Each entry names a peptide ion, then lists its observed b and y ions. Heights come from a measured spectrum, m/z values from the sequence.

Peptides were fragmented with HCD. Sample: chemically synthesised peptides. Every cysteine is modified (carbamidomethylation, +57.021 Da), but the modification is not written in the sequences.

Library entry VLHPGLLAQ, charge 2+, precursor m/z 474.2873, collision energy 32
147.076 | 100 (y1)
213.160 | 7 (b2)
218.114 | 46 (y2)
350.219 | 78 (b3)
504.293 | 10 (b5)
598.356 | 5 (y6)
617.377 | 52 (b6)
730.461 | 58 (b7)
735.415 | 13 (y7)
801.498 | 34 (b8)

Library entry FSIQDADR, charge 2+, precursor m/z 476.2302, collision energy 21
175.119 | 8 (y1)
235.108 | 48 (b2)
290.146 | 4 (y2)
302.638 | 3 (y5(2+))
348.192 | 5 (b3)
359.180 | 63 (y6(2+))
361.183 | 13 (y3)
402.696 | 7 (y7(2+))
591.277 | 3 (b5)
604.269 | 100 (y5)
717.353 | 69 (y6)
804.385 | 44 (y7)

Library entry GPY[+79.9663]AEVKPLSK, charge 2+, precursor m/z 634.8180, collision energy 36
147.113 | 12 (y1)
155.081 | 30 (b2)
234.145 | 50 (y2)
347.229 | 9 (y3)
398.111 | 72 (b3)
444.282 | 100 (y4)
461.707 | 4 (b8(2+))
469.148 | 32 (b4)
518.249 | 2 (b9(2+))
572.377 | 29 (y5)
598.191 | 33 (b5)
606.307 | 33 (y10(2+))
671.445 | 17 (y6)
697.259 | 21 (b6)
800.488 | 17 (y7)
825.354 | 4 (b7)
871.525 | 20 (y8)
922.407 | 2 (b8)
1035.491 | 4 (b9)
1114.554 | 11 (y9)
1122.523 | 2 (b10)

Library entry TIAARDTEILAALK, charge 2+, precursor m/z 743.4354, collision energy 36
147.113 | 60 (y1)
215.139 | 17 (b2)
260.197 | 47 (y2)
286.176 | 5 (b3)
331.234 | 28 (y3)
402.271 | 21 (y4)
429.719 | 14 (b8(2+))
486.261 | 27 (b9(2+))
513.314 | 3 (b5)
515.355 | 7 (y5)
542.803 | 13 (b10(2+))
578.322 | 5 (b11(2+))
628.341 | 7 (b6)
628.439 | 2 (y6)
636.370 | 2 (y12(2+))
729.389 | 4 (b7)
858.432 | 78 (b8)
971.516 | 100 (b9)
973.556 | 2 (y9)
1084.600 | 34 (b10)
1155.637 | 38 (b11)
1226.674 | 61 (b12)
1271.732 | 3 (y12)
1339.758 | 14 (b13)

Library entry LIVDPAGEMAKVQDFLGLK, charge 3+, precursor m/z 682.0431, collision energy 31
147.113 | 5 (y1)
227.175 | 37 (b2)
260.197 | 3 (y2)
317.218 | 7 (y3)
326.244 | 2 (b3)
430.302 | 2 (y4)
441.271 | 3 (b4)
577.371 | 6 (y5)
625.352 | 1 (y11(2+))
689.874 | 2 (y12(2+))
692.398 | 2 (y6)
718.384 | 11 (y13(2+))
753.903 | 6 (y14(2+))
802.429 | 100 (y15(2+))
820.456 | 5 (y7)
859.943 | 26 (y16(2+))
909.477 | 51 (y17(2+))
919.525 | 6 (y8)
966.019 | 3 (y18(2+))
1047.620 | 5 (y9)
1118.657 | 5 (y10)
1249.697 | 5 (y11)
1435.761 | 3 (y13)

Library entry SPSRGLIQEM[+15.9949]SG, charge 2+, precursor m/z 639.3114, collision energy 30
163.071 | 20 (y2)
185.092 | 7 (b2)
310.107 | 31 (y3)
420.240 | 21 (b8(2+))
439.149 | 9 (y4)
484.762 | 50 (b9(2+))
558.279 | 26 (b10(2+))
567.208 | 14 (y5)
595.795 | 7 (y11(2+))
598.331 | 41 (b6)
680.292 | 8 (y6)
711.415 | 100 (b7)
839.473 | 75 (b8)
968.516 | 59 (b9)
1115.551 | 11 (b10)

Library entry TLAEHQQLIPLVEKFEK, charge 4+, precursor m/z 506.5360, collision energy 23
215.139 | 15 (b2)
495.287 | 20 (y8(2+))
536.975 | 3 (y13(3+))
551.829 | 1 (y9(2+))
579.989 | 3 (y14(3+))
603.668 | 100 (y15(3+))
641.363 | 10 (y16(3+))
680.361 | 2 (y5)
779.430 | 2 (y6)
989.567 | 14 (y8)

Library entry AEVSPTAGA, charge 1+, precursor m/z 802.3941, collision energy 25
201.087 | 3 (b2)
218.114 | 1 (y3)
300.155 | 3 (b3)
319.161 | 2 (y4)
387.187 | 8 (b4)
416.214 | 100 (y5)
484.240 | 2 (b5)
503.246 | 32 (y6)
585.288 | 9 (b6)
602.314 | 5 (y7)
656.325 | 35 (b7)
713.346 | 10 (b8)

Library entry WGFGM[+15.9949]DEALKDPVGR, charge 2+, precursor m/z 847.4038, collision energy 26
175.119 | 4 (y1)
232.140 | 5 (y2)
244.108 | 5 (b2)
391.176 | 2 (b3)
428.262 | 100 (y4)
448.198 | 3 (b4)
492.777 | 2 (y9(2+))
543.289 | 19 (y5)
623.808 | 5 (y11(2+))
652.319 | 13 (y12(2+))
671.383 | 12 (y6)
710.260 | 6 (b6)
725.853 | 22 (y13(2+))
754.364 | 18 (y14(2+))
784.468 | 8 (y7)
855.505 | 10 (y8)
910.340 | 3 (b8)
984.547 | 12 (y9)
1023.424 | 6 (b9)
1099.574 | 9 (y10)
1151.519 | 3 (b10)
1246.610 | 3 (y11)
1266.546 | 37 (b11)
1303.631 | 5 (y12)
1519.689 | 2 (b14)

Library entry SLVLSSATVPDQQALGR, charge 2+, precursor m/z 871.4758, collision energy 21
201.123 | 3 (b2)
232.140 | 4 (y2)
300.192 | 9 (b3)
345.224 | 1 (y3)
413.276 | 5 (b4)
416.262 | 1 (y4)
500.308 | 4 (b5)
544.320 | 1 (y5)
587.340 | 1 (b6)
658.377 | 4 (b7)
672.379 | 2 (y6)
721.884 | 4 (y14(2+))
759.425 | 5 (b8)
771.418 | 2 (y15(2+))
858.493 | 6 (b9)
884.458 | 100 (y8)
983.527 | 13 (y9)
1084.575 | 21 (y10)
1155.612 | 8 (y11)
1242.644 | 9 (y12)
1329.676 | 10 (y13)
1442.760 | 2 (y14)

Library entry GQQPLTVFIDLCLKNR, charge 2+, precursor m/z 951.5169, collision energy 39
175.119 | 31 (y1)
186.087 | 63 (b2)
289.162 | 13 (y2)
314.146 | 20 (b3)
417.257 | 15 (y3)
530.341 | 15 (y4)
690.372 | 13 (y5)
803.456 | 100 (y6)
918.483 | 39 (y7)
1031.567 | 30 (y8)
1178.635 | 69 (y9)
1277.703 | 29 (y10)
1378.751 | 28 (y11)
1491.835 | 7 (y12)
1588.888 | 38 (y13)

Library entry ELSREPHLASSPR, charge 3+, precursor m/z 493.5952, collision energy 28
175.119 | 1 (y1)
243.134 | 2 (b2)
272.172 | 2 (y2)
315.682 | 2 (y6(2+))
359.204 | 3 (y3)
384.212 | 14 (y7(2+))
425.214 | 69 (b7(2+))
432.738 | 86 (y8(2+))
446.236 | 28 (y4)
481.756 | 24 (b8(2+))
486.267 | 4 (b4)
517.273 | 100 (y5)
560.791 | 1 (b10(2+))
575.310 | 2 (y10(2+))
615.310 | 56 (b5)
618.826 | 27 (y11(2+))
630.357 | 63 (y6)
675.368 | 6 (y12(2+))
712.362 | 6 (b6)
767.416 | 3 (y7)
849.421 | 16 (b7)

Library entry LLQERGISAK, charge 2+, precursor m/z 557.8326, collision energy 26
147.113 | 64 (y1)
218.150 | 34 (y2)
227.175 | 37 (b2)
305.182 | 40 (y3)
355.234 | 14 (b3)
444.749 | 74 (y8(2+))
475.287 | 6 (y5)
484.277 | 13 (b4)
501.291 | 61 (y9(2+))
631.389 | 25 (y6)
640.378 | 5 (b5)
760.431 | 22 (y7)
810.483 | 42 (b7)
888.490 | 95 (y8)
897.515 | 45 (b8)
968.552 | 100 (b9)
1001.574 | 6 (y9)